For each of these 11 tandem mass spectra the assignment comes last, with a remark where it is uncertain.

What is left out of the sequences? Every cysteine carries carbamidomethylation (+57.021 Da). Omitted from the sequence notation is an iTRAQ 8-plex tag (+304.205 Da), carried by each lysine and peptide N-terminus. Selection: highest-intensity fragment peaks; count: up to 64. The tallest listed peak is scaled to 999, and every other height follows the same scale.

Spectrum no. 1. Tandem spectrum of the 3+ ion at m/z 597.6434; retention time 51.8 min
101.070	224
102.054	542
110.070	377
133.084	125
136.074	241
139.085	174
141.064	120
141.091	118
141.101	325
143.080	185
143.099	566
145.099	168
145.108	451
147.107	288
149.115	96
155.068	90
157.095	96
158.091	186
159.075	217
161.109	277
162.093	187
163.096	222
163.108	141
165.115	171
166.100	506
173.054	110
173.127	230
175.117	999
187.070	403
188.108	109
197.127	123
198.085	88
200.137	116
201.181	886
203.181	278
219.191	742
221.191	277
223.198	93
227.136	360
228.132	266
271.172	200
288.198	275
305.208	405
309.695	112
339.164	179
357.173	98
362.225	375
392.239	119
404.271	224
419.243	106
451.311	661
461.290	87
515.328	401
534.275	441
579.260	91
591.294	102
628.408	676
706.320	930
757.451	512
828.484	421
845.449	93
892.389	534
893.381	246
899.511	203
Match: GGDGDADAAELNLLR (very high, 99%)
Theoretical neutral mass: 1789.9113 Da; Order not fixed by the main ion series: A6-D7, N12-L13
Annotated peaks: 102.054: imm. E, 158.091: y1-NH3, 175.117: y1, 271.172: y2-NH3, 288.198: y2, 305.208: tag ion, 339.164: internal ELN-H2O, 357.173: internal ELN, 362.225: b1, 419.243: b2, 515.328: y4, 534.275: b3, 591.294: b4, 628.408: y5, 706.320: b5, 757.451: y6, 828.484: y7, 892.389: b7, 899.511: y8

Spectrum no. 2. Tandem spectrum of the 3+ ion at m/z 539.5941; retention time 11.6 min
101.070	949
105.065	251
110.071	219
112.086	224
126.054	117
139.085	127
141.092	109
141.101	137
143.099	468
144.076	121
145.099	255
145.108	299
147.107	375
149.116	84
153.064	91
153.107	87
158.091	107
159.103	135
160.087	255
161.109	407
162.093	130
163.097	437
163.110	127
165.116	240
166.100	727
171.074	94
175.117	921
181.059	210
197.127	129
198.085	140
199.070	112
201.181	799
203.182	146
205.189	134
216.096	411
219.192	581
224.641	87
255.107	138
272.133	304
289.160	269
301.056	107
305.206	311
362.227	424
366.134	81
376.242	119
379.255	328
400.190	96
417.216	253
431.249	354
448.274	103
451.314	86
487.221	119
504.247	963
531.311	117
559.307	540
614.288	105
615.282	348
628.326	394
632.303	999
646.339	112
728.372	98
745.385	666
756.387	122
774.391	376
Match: GS[Phospho]QSQLQSQNR (high, 85%) / GSQS[Phospho]QLQSQNR (very low, 10%)
The fragments leave the site open.
Theoretical neutral mass: 1615.7622 Da; Order not fixed by the main ion series: S2-Q5
Annotated peaks for the first candidate: 101.070: imm. Q, 112.086: imm. R-NH3, 158.091: y1-NH3, 175.117: y1, 272.133: y2-NH3, 289.160: y2, 362.227: b1, 400.190: y3-NH3, 417.216: y3, 431.249: b2-H3PO4, 487.221: y4-NH3, 504.247: y4, 559.307: b3-H3PO4, 614.288: y5-H2O, 615.282: y5-NH3, 632.303: y5, 646.339: b4-H3PO4, 728.372: y6-NH3, 745.385: y6, 774.391: b5-H3PO4

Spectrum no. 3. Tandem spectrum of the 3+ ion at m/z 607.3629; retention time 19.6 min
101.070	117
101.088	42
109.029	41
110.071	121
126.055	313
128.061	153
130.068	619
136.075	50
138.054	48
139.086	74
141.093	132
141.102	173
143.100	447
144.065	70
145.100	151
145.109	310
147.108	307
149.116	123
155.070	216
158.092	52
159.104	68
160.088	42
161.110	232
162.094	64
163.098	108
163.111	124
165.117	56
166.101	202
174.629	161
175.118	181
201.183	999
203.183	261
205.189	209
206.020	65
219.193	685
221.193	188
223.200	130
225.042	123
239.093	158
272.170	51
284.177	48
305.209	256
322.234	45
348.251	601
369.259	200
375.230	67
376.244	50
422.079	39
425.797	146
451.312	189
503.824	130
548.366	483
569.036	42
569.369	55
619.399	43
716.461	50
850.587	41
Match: KLSS[Phospho]PAPK (moderate, 70%) / KLS[Phospho]SPAPK (very low, 15%)
The fragments leave the site open.
Annotated peaks for the first candidate: 305.209: tag ion, 369.259: b1++, 425.797: b2++, 451.312: y1, 503.824: b4-H3PO4++, 548.366: y2, 619.399: y3, 716.461: y4, 850.587: b2

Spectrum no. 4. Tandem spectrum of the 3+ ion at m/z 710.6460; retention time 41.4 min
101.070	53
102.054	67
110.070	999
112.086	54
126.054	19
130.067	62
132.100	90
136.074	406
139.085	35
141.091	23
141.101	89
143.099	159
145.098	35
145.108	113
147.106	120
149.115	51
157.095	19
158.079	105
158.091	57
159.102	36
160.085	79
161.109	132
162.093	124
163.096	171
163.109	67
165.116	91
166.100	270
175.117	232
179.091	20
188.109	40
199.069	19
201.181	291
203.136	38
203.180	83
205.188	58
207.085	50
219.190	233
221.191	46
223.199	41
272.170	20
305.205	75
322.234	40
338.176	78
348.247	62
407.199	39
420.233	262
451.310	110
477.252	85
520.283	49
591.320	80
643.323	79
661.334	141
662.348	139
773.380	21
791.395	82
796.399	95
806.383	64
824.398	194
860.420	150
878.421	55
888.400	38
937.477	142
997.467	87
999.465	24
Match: DGPSYIHS[Phospho]EAALS[Phospho]YR (very high, 99%)
Theoretical neutral mass: 2128.9175 Da; Order not fixed by the main ion series: P3-S4, H7-S13
Annotated peaks: 102.054: imm. E, 110.070: imm. H, 112.086: imm. R-NH3, 136.074: imm. Y, 158.091: y1-NH3, 175.117: y1, 305.205: tag ion, 338.176: y2, 407.199: y3-H3PO4, 420.233: b1, 477.252: b2, 520.283: y4-H3PO4, 591.320: y5-H3PO4, 643.323: b4-H2O, 661.334: b4, 662.348: y6-H3PO4, 791.395: y7-H3PO4, 796.399: a5, 806.383: b5-H2O, 824.398: b5, 937.477: b6

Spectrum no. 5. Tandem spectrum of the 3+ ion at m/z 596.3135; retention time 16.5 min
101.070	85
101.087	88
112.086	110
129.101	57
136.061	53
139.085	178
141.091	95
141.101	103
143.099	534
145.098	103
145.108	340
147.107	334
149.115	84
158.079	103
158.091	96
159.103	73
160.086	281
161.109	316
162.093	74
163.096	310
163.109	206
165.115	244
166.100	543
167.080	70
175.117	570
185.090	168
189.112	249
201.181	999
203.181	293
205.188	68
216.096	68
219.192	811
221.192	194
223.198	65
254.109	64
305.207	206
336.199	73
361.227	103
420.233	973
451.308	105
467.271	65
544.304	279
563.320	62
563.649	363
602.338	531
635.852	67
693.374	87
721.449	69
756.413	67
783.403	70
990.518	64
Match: DIS[Phospho]PGPDNKR (very high, 99%)
Theoretical neutral mass: 1785.9236 Da; Order not fixed by the main ion series: I2-S3, P4-G5, P6-D7, N8-K9
Annotated peaks: 112.086: imm. R-NH3, 158.091: y1-NH3, 175.117: y1, 305.207: tag ion, 361.227: y3++, 420.233: b1, 467.271: y5++, 544.304: y7++, 563.649: precursor-H3PO4+++, 602.338: b3-H3PO4, 721.449: y3, 756.413: b5-H3PO4

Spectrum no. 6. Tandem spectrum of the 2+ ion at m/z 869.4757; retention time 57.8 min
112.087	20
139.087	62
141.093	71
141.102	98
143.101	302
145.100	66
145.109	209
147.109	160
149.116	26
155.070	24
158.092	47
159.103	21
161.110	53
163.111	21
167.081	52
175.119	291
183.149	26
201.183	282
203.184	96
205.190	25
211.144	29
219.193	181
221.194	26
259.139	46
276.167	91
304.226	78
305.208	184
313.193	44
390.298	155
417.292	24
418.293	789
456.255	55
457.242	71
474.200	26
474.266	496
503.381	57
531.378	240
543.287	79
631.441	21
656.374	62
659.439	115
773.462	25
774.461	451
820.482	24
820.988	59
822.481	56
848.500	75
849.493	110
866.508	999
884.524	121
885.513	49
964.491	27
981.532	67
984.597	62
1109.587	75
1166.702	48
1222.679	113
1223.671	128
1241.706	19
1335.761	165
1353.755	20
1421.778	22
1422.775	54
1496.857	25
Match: LLQDPLLS[Phospho]PTTR (very high, 99%)
Theoretical neutral mass: 1736.9381 Da; Order not fixed by the main ion series: P5-L6, L7-S8, P9-T10
Annotated peaks: 112.087: imm. R-NH3, 158.092: y1-NH3, 175.119: y1, 183.149: internal PL-CO, 211.144: internal PL, 259.139: y2-NH3, 276.167: y2, 390.298: a1, 418.293: b1, 456.255: y4-H2O, 457.242: y4-NH3, 474.266: y4, 503.381: a2, 531.378: b2, 543.287: y5-H3PO4, 631.441: a3, 656.374: y6-H3PO4, 659.439: b3, 774.461: b4, 820.482: precursor-H3PO4++, 866.508: y8-H3PO4, 964.491: y8, 981.532: y9-H3PO4, 984.597: b6, 1109.587: y10-H3PO4, 1166.702: b8-H3PO4, 1222.679: y11-H3PO4

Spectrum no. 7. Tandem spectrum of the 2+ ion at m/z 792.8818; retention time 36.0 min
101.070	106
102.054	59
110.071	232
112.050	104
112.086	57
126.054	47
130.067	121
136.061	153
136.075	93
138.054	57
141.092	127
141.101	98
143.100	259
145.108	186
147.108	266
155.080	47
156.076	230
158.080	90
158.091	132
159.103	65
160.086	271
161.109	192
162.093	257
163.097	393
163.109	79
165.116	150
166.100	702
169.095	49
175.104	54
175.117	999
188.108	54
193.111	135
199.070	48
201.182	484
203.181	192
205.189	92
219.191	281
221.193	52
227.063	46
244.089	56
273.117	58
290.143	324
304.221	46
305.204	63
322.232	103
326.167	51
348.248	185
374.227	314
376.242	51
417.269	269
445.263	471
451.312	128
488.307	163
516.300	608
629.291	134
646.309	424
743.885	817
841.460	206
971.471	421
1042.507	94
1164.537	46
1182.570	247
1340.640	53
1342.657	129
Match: S[Phospho]AAPLDQVEDR (very high, 99%)
Theoretical neutral mass: 1583.7499 Da; Order not fixed by the main ion series: S1-A2, P4-D6, Q7-E9
Annotated peaks: 101.070: imm. Q, 102.054: imm. E, 112.086: imm. R-NH3, 158.091: y1-NH3, 175.117: y1, 273.117: y2-NH3, 290.143: y2, 326.167: internal PLD, 445.263: b2-H3PO4, 516.300: b3-H3PO4, 646.309: y5, 743.885: precursor-H3PO4++, 841.460: b6-H3PO4, 971.471: y8, 1042.507: y9

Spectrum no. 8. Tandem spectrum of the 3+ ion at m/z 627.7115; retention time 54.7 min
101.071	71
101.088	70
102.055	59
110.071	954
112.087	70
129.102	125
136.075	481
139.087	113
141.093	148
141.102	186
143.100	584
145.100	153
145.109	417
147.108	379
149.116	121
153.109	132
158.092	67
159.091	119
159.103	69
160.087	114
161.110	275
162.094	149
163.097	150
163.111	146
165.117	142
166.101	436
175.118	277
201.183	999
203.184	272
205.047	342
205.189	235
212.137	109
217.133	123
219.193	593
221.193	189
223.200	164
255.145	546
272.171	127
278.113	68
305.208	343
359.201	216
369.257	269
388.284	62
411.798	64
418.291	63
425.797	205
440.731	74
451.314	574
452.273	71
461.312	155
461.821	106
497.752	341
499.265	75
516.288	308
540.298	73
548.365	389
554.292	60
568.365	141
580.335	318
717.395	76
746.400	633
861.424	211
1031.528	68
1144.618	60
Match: FQHYNIILPK (very high, 99%)
Theoretical neutral mass: 1880.1134 Da; Order not fixed by the main ion series: none
Annotated peaks: 101.071: imm. Q, 110.071: imm. H, 136.075: imm. Y, 305.208: tag ion, 359.201: b3++, 440.731: b4++, 451.314: y1, 452.273: b1, 497.752: b5++, 548.365: y2, 554.292: b6++, 580.335: b2, 717.395: b3

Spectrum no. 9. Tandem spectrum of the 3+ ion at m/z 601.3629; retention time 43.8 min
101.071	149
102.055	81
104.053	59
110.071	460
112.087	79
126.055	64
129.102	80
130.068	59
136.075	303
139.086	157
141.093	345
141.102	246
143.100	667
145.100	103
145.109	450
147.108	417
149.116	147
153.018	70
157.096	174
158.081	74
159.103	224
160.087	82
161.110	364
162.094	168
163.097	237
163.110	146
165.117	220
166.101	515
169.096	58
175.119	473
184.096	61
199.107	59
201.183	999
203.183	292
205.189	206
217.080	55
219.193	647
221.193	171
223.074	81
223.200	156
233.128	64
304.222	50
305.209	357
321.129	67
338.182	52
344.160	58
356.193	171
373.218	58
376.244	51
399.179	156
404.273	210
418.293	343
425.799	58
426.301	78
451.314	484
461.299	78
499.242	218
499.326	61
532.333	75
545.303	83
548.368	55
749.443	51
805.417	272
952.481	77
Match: IKFPYTAPTR (high, 90%)
Theoretical neutral mass: 1801.0712 Da; Order not fixed by the main ion series: P4-Y5, T6-A7, P8-T9
Annotated peaks: 112.087: imm. R-NH3, 136.075: imm. Y, 175.119: y1, 305.209: tag ion, 356.193: y3-NH3, 373.218: y3, 418.293: b1, 425.799: b2++, 545.303: y5, 805.417: y7, 952.481: y8

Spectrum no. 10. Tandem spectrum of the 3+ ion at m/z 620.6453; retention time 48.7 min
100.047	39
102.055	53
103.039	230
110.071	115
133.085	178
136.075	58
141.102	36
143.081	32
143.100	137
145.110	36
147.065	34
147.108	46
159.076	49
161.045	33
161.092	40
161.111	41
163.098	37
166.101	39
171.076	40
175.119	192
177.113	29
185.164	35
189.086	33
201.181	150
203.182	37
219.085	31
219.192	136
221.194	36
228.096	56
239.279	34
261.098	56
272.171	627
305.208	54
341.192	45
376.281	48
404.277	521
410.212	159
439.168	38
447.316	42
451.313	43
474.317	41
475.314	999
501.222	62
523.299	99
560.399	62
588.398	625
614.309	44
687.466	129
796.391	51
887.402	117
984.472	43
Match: VAIVSTGSELCS[Phospho]PR (very high, 99%)
Theoretical neutral mass: 1858.9167 Da; Order not fixed by the main ion series: S5-C11
Annotated peaks: 102.055: imm. E, 159.076: internal TG, 161.092: internal ST-CO, 171.076: internal ST-H2O, 175.119: y1, 189.086: internal ST, 272.171: y2, 341.192: y3-H3PO4, 376.281: a1, 404.277: b1, 439.168: y3, 447.316: a2, 475.314: b2, 501.222: y4-H3PO4, 560.399: a3, 588.398: b3, 614.309: y5-H3PO4, 687.466: b4, 887.402: y8-H3PO4

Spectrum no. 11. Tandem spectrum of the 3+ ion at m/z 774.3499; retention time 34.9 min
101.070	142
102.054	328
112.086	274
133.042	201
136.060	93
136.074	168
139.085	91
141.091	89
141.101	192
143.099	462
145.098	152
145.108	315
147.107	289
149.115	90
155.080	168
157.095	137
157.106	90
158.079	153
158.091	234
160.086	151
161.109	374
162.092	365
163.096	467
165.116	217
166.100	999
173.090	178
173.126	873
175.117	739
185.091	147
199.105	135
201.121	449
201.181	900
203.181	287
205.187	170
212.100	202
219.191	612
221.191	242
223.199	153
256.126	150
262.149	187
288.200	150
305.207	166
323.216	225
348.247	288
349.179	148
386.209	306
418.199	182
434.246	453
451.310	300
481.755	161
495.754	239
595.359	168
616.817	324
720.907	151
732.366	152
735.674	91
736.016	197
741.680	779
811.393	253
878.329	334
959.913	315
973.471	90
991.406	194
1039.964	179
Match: EAAREELEIGCNES[Phospho]SSR (moderate, 80%) / EAAREELEIGCNESS[Phospho]SR (very low, 5%) / none of these (very low, 15%)
The fragments leave the site open.
Annotated peaks for the first candidate: 102.054: imm. E, 112.086: imm. R-NH3, 133.042: imm. C(cam), 157.106: y1-H2O, 158.091: y1-NH3, 175.117: y1, 262.149: y2, 305.207: tag ion, 349.179: y3, 418.199: y4-H3PO4, 434.246: b1, 495.754: b6++, 616.817: b8++, 741.680: precursor-H3PO4+++, 878.329: y8-H3PO4, 973.471: b6-NH3, 991.406: y9-H3PO4

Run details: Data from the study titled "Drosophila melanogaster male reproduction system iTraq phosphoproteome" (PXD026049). The sample was sourced from Drosophila melanogaster. Recorded for this sample: material: male reproductive system (testis, accessory gland, ejaculatory duct, ejaculatory bulb); extract: TiO2 phosphopeptide enrichment; mixed conditions: Wolbachia wMel-infected and uninfected males, 3 replicates each. Proteins were subjected to digestion with trypsin. The fragmentation method was HCD, and the measurements were made on Q Exactive HF.